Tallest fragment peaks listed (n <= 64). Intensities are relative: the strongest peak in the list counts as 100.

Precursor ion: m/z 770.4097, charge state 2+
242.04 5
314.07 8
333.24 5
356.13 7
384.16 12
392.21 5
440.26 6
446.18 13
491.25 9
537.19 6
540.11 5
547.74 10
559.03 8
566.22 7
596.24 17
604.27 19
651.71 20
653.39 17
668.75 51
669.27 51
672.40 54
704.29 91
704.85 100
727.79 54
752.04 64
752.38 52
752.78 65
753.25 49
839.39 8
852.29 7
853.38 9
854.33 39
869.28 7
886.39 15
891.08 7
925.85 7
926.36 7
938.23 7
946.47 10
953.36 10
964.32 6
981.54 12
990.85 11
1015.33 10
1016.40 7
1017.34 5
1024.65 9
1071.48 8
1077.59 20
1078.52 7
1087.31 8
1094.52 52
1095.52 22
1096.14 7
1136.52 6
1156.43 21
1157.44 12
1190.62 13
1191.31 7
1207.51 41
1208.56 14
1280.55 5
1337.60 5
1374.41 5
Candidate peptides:
1) QRVPLSDNAIIEAN	0.99
Elemental formula: C65H110N20O23; Calculated mass: 1538.8053 Da; Precursor mass error: -0.3 ppm; Bond coverage: 7 of 13; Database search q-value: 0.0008; Neutral mass: 1538.805 Da; Specificity: one end was not made by the enzyme; Order taken from the database: Q1-V3, P4-L5, S6-A9
Fragment ions: y3+ = 333.24, a3+ = 356.13, b3+ = 384.16, y4+ = 446.18, b9++ = 491.25, b10++ = 547.74, y5+ = 559.03, a5+ = 566.22, b11++ = 604.27, a6+ = 653.39, b12++ = 668.75, b13++ = 704.29, y9+ = 946.47, a9+ = 953.36, b9-NH3+ = 964.32, b9+ = 981.54, b10-NH3+ = 1077.59, b10-NH3+ iso1 = 1078.52, b10+ = 1094.52, b10+ iso1 = 1095.52, y11+ = 1156.43, y11+ iso1 = 1157.44, b11-NH3+ = 1190.62, b11+ = 1207.51, b11+ iso1 = 1208.56

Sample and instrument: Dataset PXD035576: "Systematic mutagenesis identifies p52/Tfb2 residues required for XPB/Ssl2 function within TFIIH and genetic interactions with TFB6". Sample source (organism): Saccharomyces cerevisiae. Experimental condition: material: Rad3-protein A immunoprecipitate (TFIIH) from whole-cell extract; medium: CSM minus leucine; extract: IgG pull-down, TEV elution, trypsin digest. Protease used: trypsin. Acquired on Orbitrap Eclipse. Low-resolution MS/MS; allow 0.5 m/z on fragment masses.